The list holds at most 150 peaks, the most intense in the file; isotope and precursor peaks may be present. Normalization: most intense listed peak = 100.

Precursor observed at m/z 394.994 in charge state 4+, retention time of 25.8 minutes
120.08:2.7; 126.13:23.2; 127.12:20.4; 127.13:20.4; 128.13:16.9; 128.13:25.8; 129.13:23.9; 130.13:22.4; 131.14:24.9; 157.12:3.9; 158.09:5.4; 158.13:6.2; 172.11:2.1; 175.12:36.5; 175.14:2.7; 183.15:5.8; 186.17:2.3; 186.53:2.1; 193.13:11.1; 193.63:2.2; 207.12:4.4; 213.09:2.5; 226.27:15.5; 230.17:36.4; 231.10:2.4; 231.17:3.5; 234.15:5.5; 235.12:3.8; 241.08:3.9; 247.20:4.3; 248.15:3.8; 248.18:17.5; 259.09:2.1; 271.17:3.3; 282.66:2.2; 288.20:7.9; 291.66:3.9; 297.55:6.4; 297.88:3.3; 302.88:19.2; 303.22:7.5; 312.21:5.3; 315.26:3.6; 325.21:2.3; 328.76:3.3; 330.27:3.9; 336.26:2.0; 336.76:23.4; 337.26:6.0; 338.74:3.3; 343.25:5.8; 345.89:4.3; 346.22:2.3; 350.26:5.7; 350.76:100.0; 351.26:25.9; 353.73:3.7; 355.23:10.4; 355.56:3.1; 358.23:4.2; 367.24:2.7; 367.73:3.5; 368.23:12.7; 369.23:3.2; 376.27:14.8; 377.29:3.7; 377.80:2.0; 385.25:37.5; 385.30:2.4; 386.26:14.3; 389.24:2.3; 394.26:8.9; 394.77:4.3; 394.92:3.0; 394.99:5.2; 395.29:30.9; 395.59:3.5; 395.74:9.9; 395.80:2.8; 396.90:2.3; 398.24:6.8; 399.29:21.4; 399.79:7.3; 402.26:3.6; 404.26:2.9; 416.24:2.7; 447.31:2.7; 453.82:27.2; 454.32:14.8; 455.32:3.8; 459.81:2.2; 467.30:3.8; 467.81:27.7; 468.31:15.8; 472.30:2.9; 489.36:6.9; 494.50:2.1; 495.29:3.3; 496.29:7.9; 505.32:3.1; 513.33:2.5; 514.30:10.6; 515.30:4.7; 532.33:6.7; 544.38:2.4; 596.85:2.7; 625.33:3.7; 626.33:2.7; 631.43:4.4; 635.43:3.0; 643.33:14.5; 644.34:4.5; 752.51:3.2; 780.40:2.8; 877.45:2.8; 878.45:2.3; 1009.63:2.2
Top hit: [+229.1629]-LK[+229.1629]PHEEPLR, firm, 99%
Mods: a TMT 6/10/11-plex tag on the N-terminus and a TMT 6/10/11-plex tag on K2; Elemental formula: C66[13C]8H123N17[15N]2O18; Share of listed intensity explained: 64%; Bonds covered: 8 of 8; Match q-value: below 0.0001; From protein: Tyrosine-protein phosphatase non-receptor type 9 (PTPN9, P43378); Species: Homo sapiens
Assignments: b2^2 = 350.76, y3 = 385.25, y1 = 175.12, whole tag = 230.17, b4^2 = 467.81, b2^2 isotope = 351.26, tag reporter = 128.13, tag reporter = 131.14, tag reporter = 129.13, tag reporter = 126.13, tag reporter = 130.13, b3^2 = 399.29, tag reporter = 127.13, tag reporter = 127.12, tag reporter = 128.13, b4^2 isotope = 468.31, y5 = 643.33, y3 isotope = 386.26, y3-17 = 368.23, y3^2 = 193.13, y4 = 514.30, b5^3 = 355.23, y2 = 288.20, y4-18 = 496.29, b3^2 isotope = 399.79, b6^3 = 398.24, b5^2 = 532.33, b1 = 343.25, y1-17 = 158.09, b4^3 = 312.21, precursor^4 = 394.99, y4 isotope = 515.30, y5 isotope = 644.34, internal PH-28 = 207.12, internal EE-18 = 241.08, internal PH = 235.12, y5-18 = 625.33, a1 = 315.26, whole tag isotope = 231.17, y2-17 = 271.17, y3-17 isotope = 369.23, b5^3 isotope = 355.56, y7 = 877.45, y6 = 780.40, b6^2 = 596.85, internal EE-28 = 231.10, y7 isotope = 878.45, y3^2 isotope = 193.63, internal EE = 259.09

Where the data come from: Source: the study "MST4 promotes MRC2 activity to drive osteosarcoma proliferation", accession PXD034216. Derived from Homo sapiens. Conditions of this sample: strain: SaOS-2; material: osteosarcoma cells; tmt mix: MST4 overexpression and empty vector control, three replicates each. Cleavage enzyme: trypsin. MS/MS on Orbitrap Fusion, fragmentation by HCD.